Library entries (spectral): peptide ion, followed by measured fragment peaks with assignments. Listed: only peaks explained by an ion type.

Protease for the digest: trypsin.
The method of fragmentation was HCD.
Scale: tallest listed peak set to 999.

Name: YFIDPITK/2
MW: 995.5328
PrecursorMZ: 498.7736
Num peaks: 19
120.0813 999 imm F
129.1028 162 y1-H2O
130.0870 65 y1-NH3
136.0762 988 imm Y
147.1131 95 y1
183.1498 74 PI-CO internal
211.1442 57 PI internal
233.1658 116 FI-CO internal
248.1615 176 y2
261.1593 34 FI internal
283.1451 396 a2
294.1830 48 PIT-H2O internal
311.1392 79 b2
312.1938 56 PIT internal
326.1736 60 IDP internal
458.2992 428 y4
573.3273 113 y5
686.4097 182 y6
833.4727 103 y7
P(correct): 99%

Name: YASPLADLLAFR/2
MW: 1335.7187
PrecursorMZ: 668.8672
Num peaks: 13
136.0764 762 imm Y
175.1199 193 y1
183.1500 101 PL-CO internal
207.1138 162 a2
211.1451 57 PL internal
235.1087 183 b2
587.3359 999 y11^2+
619.3970 113 y5
734.4235 107 y6
805.4603 238 y7
918.5457 130 y8
1015.5987 163 y9
1102.6288 80 y10
P(correct): 99%

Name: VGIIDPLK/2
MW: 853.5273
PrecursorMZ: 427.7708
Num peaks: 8
129.1029 867 a2
130.0869 547 y1-NH3
147.1135 974 y1
157.0974 587 b2
260.1980 467 y2
357.2513 999 y3
585.3633 231 y5
755.4689 620 y7
P(correct): 99%